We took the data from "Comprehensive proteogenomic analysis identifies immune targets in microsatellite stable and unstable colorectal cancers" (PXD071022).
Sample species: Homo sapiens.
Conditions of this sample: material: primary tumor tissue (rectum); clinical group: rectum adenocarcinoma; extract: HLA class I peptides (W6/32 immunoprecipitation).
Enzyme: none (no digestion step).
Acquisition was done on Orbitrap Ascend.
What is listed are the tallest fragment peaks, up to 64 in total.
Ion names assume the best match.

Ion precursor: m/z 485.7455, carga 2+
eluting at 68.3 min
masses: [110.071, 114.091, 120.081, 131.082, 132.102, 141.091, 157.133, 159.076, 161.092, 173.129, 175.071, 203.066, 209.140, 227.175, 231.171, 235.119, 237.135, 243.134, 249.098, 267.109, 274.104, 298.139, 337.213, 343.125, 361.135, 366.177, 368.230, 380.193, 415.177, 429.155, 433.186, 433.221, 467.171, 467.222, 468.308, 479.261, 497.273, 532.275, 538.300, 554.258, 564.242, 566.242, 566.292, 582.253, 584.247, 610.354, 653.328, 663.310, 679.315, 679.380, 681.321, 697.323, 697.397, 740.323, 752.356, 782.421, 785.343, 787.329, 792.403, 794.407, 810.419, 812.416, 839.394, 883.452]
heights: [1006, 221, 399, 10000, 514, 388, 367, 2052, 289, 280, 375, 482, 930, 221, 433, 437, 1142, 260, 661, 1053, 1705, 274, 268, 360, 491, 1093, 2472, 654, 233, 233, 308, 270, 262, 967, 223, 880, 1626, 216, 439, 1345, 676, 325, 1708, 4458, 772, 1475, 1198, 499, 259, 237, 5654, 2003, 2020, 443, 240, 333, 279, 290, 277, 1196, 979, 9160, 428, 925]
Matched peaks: 110.07 -> immonium H, 114.09 -> y1-18, 131.08 -> a2, 132.10 -> y1, 159.08 -> b2, 175.07 -> internal DS-28, 203.07 -> internal DS, 209.14 -> internal HV-28, 231.17 -> y2, 237.14 -> internal HV, 243.13 -> internal LE, 249.10 -> internal EH-18, 267.11 -> internal EH, 274.10 -> b3, 343.13 -> b4-18, 361.14 -> b4, 366.18 -> internal EHV, 368.23 -> y3, 380.19 -> internal LEH, 433.22 -> y8-18^2, 467.22 -> internal SLEH, 479.26 -> y4-18, 497.27 -> y4, 610.35 -> y5, 679.38 -> y6-18, 740.32 -> b7, 794.41 -> y7-18, 812.42 -> y7, 839.39 -> b8, 883.45 -> y8
Sequence: SADSLEHVL (0.99)
PTMs: none | Molecular formula: C41H67N11O16 | Precursor error: -0.3 ppm | Backbone bonds with an ion: 8 of 8 | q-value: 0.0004 | Organism: Homo sapiens | Order not shown by the fragments: none